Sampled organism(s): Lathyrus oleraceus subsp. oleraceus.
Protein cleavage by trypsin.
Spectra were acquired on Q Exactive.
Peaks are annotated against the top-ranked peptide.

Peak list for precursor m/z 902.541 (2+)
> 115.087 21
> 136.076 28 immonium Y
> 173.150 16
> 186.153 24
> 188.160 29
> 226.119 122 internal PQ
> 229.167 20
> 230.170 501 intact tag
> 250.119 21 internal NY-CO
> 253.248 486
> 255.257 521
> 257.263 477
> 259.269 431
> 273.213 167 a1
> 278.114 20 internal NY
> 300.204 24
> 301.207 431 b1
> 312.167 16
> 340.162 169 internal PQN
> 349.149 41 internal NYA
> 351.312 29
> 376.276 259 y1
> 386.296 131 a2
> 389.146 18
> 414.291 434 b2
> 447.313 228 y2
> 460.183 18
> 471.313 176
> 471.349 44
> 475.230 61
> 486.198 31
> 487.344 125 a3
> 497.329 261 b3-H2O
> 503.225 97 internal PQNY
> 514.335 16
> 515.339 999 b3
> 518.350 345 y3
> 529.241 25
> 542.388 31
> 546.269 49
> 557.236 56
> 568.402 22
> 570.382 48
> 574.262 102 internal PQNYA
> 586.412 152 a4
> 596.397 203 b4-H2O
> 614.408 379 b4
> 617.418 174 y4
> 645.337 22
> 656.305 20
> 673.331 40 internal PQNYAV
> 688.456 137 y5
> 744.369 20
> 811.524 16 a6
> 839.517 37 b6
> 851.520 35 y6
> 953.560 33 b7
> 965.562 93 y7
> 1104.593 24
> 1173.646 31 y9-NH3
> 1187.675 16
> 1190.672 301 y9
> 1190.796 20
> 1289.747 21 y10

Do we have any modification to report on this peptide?
Yes, it has a TMT 6/10/11-plex tag on the N-terminus and a TMT 6/10/11-plex tag on K13.

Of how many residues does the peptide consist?
Number of residues: 13.

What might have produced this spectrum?
[+229.1629]-ALTVPQNYAVAAK[+229.1629] (secure)

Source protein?
Legumin A2 (LEGA2, P15838, Pisum sativum), residues 436 to 448 (not unique: other genes encoding it, 5).

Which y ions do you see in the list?
y1, y2, y3, y4, y5, y6, y7, y9 and y10.